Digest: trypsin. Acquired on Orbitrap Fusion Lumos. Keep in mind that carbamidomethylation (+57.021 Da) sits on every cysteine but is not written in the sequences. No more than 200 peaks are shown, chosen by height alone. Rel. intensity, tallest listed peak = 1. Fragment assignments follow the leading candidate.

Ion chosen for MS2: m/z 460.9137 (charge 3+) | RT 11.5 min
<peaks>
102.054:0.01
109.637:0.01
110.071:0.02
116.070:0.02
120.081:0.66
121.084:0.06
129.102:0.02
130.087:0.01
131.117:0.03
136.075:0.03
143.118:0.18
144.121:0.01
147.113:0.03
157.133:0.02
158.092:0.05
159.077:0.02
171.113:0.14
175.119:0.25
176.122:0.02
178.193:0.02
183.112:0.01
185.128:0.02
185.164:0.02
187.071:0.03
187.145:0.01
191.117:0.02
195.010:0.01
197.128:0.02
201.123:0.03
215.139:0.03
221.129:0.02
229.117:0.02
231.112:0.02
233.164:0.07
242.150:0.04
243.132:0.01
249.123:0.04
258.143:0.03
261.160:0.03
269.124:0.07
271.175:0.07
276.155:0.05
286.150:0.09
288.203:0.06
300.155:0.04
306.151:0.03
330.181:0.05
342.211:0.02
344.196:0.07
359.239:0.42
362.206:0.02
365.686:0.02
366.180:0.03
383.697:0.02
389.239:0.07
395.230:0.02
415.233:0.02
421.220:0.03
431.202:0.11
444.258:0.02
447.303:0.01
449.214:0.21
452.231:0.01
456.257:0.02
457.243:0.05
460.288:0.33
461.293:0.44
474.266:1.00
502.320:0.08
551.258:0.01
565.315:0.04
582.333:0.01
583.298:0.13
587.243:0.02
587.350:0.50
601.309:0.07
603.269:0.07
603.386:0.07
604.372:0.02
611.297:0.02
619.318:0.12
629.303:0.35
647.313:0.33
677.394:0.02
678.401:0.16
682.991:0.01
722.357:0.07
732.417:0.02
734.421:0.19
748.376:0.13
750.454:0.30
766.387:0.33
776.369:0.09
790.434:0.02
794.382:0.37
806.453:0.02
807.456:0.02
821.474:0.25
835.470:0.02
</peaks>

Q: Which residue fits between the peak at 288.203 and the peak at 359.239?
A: Observed 71.036, residue mass 71.037, matched to alanine (A).

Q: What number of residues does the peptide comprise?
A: 11 amino acid residues.

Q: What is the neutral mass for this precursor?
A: 1379.719 Da, found by subtracting 1.00728 from the m/z and multiplying the difference by 3.

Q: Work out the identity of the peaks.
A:
175.12  y1
288.20  y2
359.24  y3
474.27  y4
587.35  y5
734.42  y6
835.47  y7
286.15  b2
449.21  b3
647.31  b5
794.38  b6
158.09  y1-NH3
271.18  y2-NH3
342.21  y3-NH3
456.26  y4-H2O
457.24  y4-NH3
269.12  b2-NH3
431.20  b3-H2O
629.30  b5-H2O
776.37  b6-H2O
102.05  a1
421.22  a3
619.32  a5
766.39  a6
157.13  internal-AL-CO
159.08  internal-DA-CO
185.13  internal-AL
187.07  internal-DA
201.12  internal-ID-CO
221.13  internal-TF-CO
229.12  internal-ID
231.11  internal-TF-H2O
233.16  internal-FI-CO
249.12  internal-TF
261.16  internal-FI
300.16  internal-IDA
344.20  internal-TFI-H2O
362.21  internal-TFI
120.08  immonium F
136.08  immonium Y
121.08  immonium F M+1
176.12  y1 M+1

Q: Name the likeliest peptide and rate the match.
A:
#1 ERYPTFIDALR (confident)

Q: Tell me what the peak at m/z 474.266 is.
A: The peak at m/z 474.266 is assigned to y4, which represents the last 4 residues (DALR), charge 1+.

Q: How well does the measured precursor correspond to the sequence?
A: Error -0.3 ppm vs. calculated m/z 460.9139.

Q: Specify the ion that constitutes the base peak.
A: m/z 474.266: y4, the last 4 residues (DALR), charge 1+.

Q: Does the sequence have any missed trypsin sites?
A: 1 altogether: after R2.